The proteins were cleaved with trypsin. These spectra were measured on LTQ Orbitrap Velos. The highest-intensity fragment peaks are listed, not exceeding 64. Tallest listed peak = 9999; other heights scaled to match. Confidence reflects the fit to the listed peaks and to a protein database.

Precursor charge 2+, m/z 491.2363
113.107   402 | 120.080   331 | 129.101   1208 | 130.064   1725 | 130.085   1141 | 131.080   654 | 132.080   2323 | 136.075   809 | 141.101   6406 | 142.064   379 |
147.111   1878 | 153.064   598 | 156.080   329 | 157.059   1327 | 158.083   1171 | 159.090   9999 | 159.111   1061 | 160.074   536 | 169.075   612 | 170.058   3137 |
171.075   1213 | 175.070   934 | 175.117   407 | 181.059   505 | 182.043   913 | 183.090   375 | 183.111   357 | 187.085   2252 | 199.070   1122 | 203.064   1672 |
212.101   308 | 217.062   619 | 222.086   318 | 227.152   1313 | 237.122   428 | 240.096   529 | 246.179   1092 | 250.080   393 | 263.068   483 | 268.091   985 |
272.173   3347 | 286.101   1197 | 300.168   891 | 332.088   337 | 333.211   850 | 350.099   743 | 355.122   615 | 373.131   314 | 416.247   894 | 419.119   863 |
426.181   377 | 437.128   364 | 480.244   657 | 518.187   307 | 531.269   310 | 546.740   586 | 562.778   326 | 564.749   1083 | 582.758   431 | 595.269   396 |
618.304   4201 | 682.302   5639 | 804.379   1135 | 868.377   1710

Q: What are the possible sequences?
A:
1. LWSDM(+15.99)SVK - firm, 99%

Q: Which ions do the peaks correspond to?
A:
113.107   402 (?) | 120.080   331 (?) | 129.101   1208 (y1-H2O) | 130.064   1725 (?) | 130.085   1141 (y1-NH3) | 131.080   654 (?) | 132.080   2323 (?) | 136.075   809 (?) | 141.101   6406 (?) | 142.064   379 (?) |
147.111   1878 (y1) | 153.064   598 (?) | 156.080   329 (?) | 157.059   1327 (?) | 158.083   1171 (?) | 159.090   9999 (W immonium) | 159.111   1061 (?) | 160.074   536 (?) | 169.075   612 (?) | 170.058   3137 (?) |
171.075   1213 (?) | 175.070   934 (?) | 175.117   407 (?) | 181.059   505 (?) | 182.043   913 (?) | 183.090   375 (?) | 183.111   357 (?) | 187.085   2252 (?) | 199.070   1122 (?) | 203.064   1672 (?) |
212.101   308 (?) | 217.062   619 (?) | 222.086   318 (?) | 227.152   1313 (?) | 237.122   428 (?) | 240.096   529 (?) | 246.179   1092 (y2) | 250.080   393 (?) | 263.068   483 (?) | 268.091   985 (?) |
272.173   3347 (a2) | 286.101   1197 (?) | 300.168   891 (b2) | 332.088   337 (int SDM(+15.99)-H2O) | 333.211   850 (y3) | 350.099   743 (int SDM(+15.99)) | 355.122   615 (?) | 373.131   314 (?) | 416.247   894 (y4-CH4SO) | 419.119   863 (?) |
426.181   377 (y7-NH3++) | 437.128   364 (int SDM(+15.99)S) | 480.244   657 (y4) | 518.187   307 (?) | 531.269   310 (y5-CH4SO) | 546.740   586 (?) | 562.778   326 (?) | 564.749   1083 (?) | 582.758   431 (?) | 595.269   396 (y5) |
618.304   4201 (y6-CH4SO) | 682.302   5639 (y6) | 804.379   1135 (y7-CH4SO) | 868.377   1710 (y7)

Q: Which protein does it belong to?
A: Beta-hexosaminidase (MGAL_10B046843, A0A8B6FAD1), residues 499 to 506.